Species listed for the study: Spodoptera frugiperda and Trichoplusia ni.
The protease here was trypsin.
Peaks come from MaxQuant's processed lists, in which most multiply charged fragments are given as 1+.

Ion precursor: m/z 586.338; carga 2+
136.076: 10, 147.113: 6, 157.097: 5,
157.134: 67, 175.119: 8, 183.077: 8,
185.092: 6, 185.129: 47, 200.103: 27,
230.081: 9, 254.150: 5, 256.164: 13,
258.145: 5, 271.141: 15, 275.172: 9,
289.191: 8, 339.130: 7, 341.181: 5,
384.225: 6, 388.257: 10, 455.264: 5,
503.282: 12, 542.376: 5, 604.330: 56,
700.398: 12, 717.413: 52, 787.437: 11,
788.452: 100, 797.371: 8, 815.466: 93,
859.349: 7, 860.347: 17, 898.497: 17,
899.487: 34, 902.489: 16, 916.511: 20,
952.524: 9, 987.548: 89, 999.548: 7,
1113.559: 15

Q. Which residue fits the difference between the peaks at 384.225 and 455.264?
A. Difference 71.039, in line with alanine (A) (residue mass 71.037).

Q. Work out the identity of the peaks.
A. 147.113 (y1 +K); 275.172 (y2 +Q); 388.257 (y3 +L); 503.282 (y4 +D); 604.330 (y5 +T); 717.413 (y6 +L); 788.452 (y7 +A); 916.511 (y8 +Q); 987.548 (y9 +A); 185.129 (b2 +AI); 256.164 (b3 +A); 384.225 (b4 +Q); 455.264 (b5 +A); 258.145 (y2-NH3); 898.497 (y8-H2O); 899.487 (y8-NH3); 157.134 (a2); 200.103 (int(AQ)); 271.141 (int(AQA))

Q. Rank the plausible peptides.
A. AIAQALTDLQK
Match confidence: confident, 99%

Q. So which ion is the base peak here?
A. At m/z 788.452: y7, corresponding to the last 7 residues (ALTDLQK), charge 1+.

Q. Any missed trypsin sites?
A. None present.

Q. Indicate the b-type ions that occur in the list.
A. b2, b3, b4 and b5.

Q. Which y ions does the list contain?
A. y1, y2, y3, y4, y5, y6, y7, y8 and y9.